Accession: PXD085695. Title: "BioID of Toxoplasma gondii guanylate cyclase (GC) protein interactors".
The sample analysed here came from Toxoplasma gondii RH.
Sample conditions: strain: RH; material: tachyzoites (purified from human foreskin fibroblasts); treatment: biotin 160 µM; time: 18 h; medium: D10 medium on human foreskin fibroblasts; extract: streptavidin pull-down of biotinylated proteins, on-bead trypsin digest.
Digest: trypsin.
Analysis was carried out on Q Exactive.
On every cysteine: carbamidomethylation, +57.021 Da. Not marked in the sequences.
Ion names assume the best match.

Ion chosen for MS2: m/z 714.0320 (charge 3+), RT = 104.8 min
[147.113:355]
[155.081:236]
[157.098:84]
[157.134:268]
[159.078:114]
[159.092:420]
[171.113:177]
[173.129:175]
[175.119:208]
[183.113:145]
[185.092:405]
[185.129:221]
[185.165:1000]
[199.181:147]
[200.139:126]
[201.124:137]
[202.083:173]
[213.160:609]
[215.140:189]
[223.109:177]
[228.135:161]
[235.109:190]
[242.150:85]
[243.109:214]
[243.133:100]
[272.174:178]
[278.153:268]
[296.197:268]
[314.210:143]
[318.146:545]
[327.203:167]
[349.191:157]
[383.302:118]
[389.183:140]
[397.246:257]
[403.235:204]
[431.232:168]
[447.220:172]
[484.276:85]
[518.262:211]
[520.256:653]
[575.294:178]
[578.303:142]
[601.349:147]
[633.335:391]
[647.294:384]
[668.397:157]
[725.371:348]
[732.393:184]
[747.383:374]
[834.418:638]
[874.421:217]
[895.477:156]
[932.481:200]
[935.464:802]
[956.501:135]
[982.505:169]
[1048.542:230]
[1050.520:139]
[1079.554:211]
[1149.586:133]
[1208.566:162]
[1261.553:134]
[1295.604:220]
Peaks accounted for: 147.113 y1, 278.153 y2, 349.191 y3, 520.256 y5, 633.335 y6, 747.383 y7, 834.418 y8, 935.464 y9, 1048.542 y10, 1208.566 y11, 1295.604 y12, 213.160 b2, 314.210 b3, 732.393 b7, 296.197 b3-H2O, 397.246 b4-H2O, 185.165 a2, 155.081 int. PG, 171.113 int. LG, 173.129 int. LS-CO, 183.113 int. LS-H2O, 200.139 int. NL-CO, 201.124 int. LS, 202.083 int. SN, 215.140 int. LT, 228.135 int. NL, 243.109 int. GNA, 318.146 int. PGY, 431.232 int. PGYL, 518.262 int. PGYLS
Suggested sequence: VLTTPGYLSCLTSNLGNAMK
Certainty: secure, 99%
Lower-ranked matches: none in contention
Mods: only the fixed ones; Chemical formula: C92H154N24O30S2; Monoisotopic mass: 2139.0704 Da; Precursor mass error: +1.8 ppm; Intensity explained: 60%; Bonds covered: 14 of 19; From protein: DEAH-box RNA/DNA helicase, putative (BN1205_009850, B9QI34); Location: 1800-1819; Precursor neutral mass: 2139.074 Da